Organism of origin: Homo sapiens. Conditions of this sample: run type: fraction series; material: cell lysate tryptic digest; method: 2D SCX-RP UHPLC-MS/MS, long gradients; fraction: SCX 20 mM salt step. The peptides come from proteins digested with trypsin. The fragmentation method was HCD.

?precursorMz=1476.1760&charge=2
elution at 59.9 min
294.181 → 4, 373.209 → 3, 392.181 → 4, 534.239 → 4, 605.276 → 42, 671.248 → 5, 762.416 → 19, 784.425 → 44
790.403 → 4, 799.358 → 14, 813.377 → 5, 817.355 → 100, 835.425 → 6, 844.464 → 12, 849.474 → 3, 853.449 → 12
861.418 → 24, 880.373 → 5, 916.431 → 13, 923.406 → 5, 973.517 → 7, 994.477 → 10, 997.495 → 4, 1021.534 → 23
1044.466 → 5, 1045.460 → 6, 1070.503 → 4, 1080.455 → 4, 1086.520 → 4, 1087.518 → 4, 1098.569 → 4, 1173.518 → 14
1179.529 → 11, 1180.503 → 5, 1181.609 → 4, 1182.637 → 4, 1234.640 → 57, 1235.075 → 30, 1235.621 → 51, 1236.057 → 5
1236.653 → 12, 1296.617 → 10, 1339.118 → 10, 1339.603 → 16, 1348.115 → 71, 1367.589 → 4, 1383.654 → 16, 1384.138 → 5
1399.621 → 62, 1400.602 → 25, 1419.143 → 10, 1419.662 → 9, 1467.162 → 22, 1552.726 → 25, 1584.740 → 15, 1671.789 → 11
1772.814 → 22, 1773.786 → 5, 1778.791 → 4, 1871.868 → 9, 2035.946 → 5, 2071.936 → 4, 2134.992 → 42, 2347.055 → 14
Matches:
#1 GGAAPEGPNEAEVTSGKPEQEVPDAEEEK - 99%
PTMs: none; Explained intensity: 60%; Order not fixed by the main ion series: P5-E6, G7-E10, A11-E12, G16-K17, P18-E19, P23-D24, E26-K29
Fragment ions: [(817.36, "y7+"), (1348.12, "y25++"), (1399.62, "y12+"), (605.28, "y5+"), (2134.99, "b22+"), (1235.08, "y23++"), (1552.73, "b17+"), (1467.16, "precursor-H2O++"), (1772.81, "y16+"), (1383.65, "y26++"), (1339.60, "y25-NH3++"), (1584.74, "y14+"), (799.36, "y7-H2O+"), (2347.06, "b24+"), (1173.52, "y10+"), (916.43, "y8+"), (1671.79, "y15+"), (1179.53, "b13+"), (1339.12, "y25-H2O++"), (1419.14, "y27++"), (1871.87, "y17+"), (1045.46, "y9+"), (880.37, "b10+"), (2035.95, "b21+"), (671.25, "int. PDAEEE"), (1778.79, "b19+"), (1080.46, "b12+"), (1367.59, "b15+"), (2071.94, "y19+"), (534.24, "y4+")]